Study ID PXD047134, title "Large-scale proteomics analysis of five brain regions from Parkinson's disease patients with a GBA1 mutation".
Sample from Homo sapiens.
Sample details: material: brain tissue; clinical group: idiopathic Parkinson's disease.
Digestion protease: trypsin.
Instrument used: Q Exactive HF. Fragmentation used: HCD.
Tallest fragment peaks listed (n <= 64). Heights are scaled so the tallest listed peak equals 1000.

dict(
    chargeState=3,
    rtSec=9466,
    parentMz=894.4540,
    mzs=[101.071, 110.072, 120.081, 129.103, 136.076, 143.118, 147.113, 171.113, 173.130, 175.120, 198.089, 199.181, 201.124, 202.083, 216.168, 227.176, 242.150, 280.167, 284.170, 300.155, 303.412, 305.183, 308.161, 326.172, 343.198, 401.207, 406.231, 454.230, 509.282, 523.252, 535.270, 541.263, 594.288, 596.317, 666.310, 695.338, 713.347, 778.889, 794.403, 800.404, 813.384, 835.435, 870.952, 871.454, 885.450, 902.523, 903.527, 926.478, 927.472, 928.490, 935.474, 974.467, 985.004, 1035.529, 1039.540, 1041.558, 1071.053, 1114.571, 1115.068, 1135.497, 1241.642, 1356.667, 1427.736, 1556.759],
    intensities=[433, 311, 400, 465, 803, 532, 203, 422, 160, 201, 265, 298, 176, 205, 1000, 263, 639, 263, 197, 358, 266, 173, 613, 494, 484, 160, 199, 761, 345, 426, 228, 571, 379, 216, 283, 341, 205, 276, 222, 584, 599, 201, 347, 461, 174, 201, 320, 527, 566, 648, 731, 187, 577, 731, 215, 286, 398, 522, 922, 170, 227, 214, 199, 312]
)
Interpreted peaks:
101.071 → immonium Q
110.072 → immonium H
120.081 → immonium F
129.103 → y1-H2O
147.113 → y1
173.130 → internal-TV-CO
201.124 → internal-TV
242.150 → internal-LQ
284.170 → y2
308.161 → b3-H2O
326.172 → b3
343.198 → internal-TLQ
454.230 → b4
509.282 → y4
523.252 → b5-H2O
541.263 → b5
594.288 → b6-H2O
596.317 → y5
695.338 → b7-H2O
713.347 → b7
778.889 → y14 2+
794.403 → b8-H2O
800.404 → y7
835.435 → y15 2+
870.952 → y16 2+
871.454 → y16 2+ iso1
926.478 → y17-H2O 2+
928.490 → y8
935.474 → y17 2+
985.004 → y18 2+
1035.529 → y19 2+
1071.053 → y20 2+
1114.571 → y21 2+
1115.068 → y21 2+ iso1
1427.736 → y13
1556.759 → y14
Possible identities:
* [Gln->pyro-Glu]-QTLQSATVEAIEADEAIKGFSPQHK (confidence 0.99)
Precursor mass error: +2.1 ppm
Intensity explained: 63%
Bonds covered: 16 of 24
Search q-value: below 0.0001
Source protein: Protein phosphatase 3 catalytic subunit alpha (PPP3CA, Q08209)
Precursor neutral mass: 2680.340 Da
Likely co-fragmented peptide: AVEFQEAQAYADDNSLLFMETSAK, charge 3, m/z 893.42; its peaks: b2 171.113, b3 300.155, y3 305.183, y4 406.231, y5 535.270, y6 666.310, y7 813.384